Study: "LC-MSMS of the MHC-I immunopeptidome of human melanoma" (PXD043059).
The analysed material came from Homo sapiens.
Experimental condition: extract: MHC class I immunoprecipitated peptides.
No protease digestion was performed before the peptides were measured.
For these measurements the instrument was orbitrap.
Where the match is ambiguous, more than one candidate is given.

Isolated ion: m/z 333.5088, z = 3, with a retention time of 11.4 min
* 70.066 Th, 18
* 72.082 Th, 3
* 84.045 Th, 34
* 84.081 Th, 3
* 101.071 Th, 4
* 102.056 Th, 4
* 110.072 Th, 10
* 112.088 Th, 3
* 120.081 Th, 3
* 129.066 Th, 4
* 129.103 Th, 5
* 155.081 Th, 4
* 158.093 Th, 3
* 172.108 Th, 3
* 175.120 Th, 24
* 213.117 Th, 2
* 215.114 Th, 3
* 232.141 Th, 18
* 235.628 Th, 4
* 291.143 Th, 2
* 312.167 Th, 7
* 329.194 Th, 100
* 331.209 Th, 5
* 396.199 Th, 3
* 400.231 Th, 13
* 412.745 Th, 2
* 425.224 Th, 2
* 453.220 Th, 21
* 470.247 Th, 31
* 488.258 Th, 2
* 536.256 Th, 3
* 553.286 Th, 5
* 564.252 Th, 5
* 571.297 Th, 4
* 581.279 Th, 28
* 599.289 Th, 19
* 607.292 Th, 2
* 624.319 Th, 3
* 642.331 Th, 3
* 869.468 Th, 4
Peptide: QPMLEAPGR 99%
Elemental formula: C42H71N13O13S; Mass error: +3.1 ppm; Intensity explained: 81%; Backbone bonds with an ion: 5 of 8; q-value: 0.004; Source protein: Junctophilin-4 (JPH4, Q96JJ6); Protein positions: 417-425; Species: Homo sapiens
Labelled peaks:
175.120,y1
232.141,y2
329.194,y3
400.231,y4
470.247,b4
599.289,b5
158.093,y1-NH3
215.114,y2-NH3
312.167,y3-NH3
453.220,b4-NH3
581.279,b5-H2O
101.071,a1
571.297,a5
155.081,internal PG
70.066,imm. P
84.045,imm. E-H2O
102.056,imm. E
112.088,imm. R-NH3